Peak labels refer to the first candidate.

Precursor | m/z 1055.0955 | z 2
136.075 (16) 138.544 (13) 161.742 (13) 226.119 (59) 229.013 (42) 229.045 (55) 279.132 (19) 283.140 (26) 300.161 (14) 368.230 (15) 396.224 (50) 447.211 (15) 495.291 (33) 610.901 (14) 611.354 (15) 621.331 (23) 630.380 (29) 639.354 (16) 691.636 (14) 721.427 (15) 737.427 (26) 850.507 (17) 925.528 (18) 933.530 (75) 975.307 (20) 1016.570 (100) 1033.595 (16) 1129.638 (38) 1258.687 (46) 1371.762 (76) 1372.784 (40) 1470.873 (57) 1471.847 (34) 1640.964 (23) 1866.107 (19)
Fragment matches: 630.380 y5; 1016.570 y9; 1129.638 y10 +I; 1258.687 y11 +E; 1371.762 y12 +L; 1640.964 y15 +GLV; 933.530 y17++ +PQ; 639.354 b7; 226.119 b3-H2O; 621.331 b7-H2O; 611.354 a7; 283.140 int(PQG); 396.224 int(PQGL); 495.291 int(PQGLV)
What it could be:
- GSVPQGLVLEIGETVQILEK: fairly high
Chemical formula: C94H161N23O31 | Calculated mass: 2108.1729 Da | Bonds covered: 8 of 19 | Taxon: Homo sapiens

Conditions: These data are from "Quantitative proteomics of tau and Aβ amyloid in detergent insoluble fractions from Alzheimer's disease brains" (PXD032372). The sample analysed here came from Homo sapiens. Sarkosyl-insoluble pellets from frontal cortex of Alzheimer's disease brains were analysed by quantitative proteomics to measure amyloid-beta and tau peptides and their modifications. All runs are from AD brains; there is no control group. Experimental condition: material: frontal cortex; clinical group: Alzheimer's disease. The proteins had been digested by trypsin. Fragmentation was carried out by HCD, with Orbitrap Eclipse as the instrument.